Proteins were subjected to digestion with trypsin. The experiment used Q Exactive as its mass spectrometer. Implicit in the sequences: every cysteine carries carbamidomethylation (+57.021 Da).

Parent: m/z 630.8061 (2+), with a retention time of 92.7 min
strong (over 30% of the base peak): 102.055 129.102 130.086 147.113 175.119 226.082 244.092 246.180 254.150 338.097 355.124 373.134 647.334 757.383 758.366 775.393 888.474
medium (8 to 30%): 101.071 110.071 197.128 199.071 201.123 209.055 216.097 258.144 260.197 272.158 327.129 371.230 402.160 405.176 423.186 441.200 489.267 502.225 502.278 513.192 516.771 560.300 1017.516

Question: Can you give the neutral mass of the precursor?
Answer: Taking the proton mass 1.00728 off the m/z and then multiplying by 2 gives 1259.598 Da.

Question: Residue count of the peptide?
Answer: It has 11 residues.

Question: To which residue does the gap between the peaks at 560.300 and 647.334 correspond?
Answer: With a residue mass of 87.032, serine (S) matches the gap of 87.034.

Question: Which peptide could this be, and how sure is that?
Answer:
* ENEIQSANEVK - very high

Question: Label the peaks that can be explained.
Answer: 147.113 y_1; 246.180 y_2; 489.267 y_4; 560.300 y_5; 647.334 y_6; 775.393 y_7; 888.474 y_8; 1017.516 y_9; 244.092 b_2; 373.134 b_3; 129.102 y_1-H2O; 130.086 y_1-NH3; 757.383 y_7-H2O; 758.366 y_7-NH3; 226.082 b_2-H2O; 355.124 b_3-H2O; 102.055 a_1; 216.097 a_2; 402.160 internal SANE; 101.071 immonium Q

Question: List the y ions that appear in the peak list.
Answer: y1, y2, y4, y5, y6, y7, y8 and y9.

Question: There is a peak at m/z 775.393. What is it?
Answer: The m/z 775.393 peak is y_7, meaning the last 7 residues (QSANEVK), charge 1+.

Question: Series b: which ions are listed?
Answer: b2 and b3.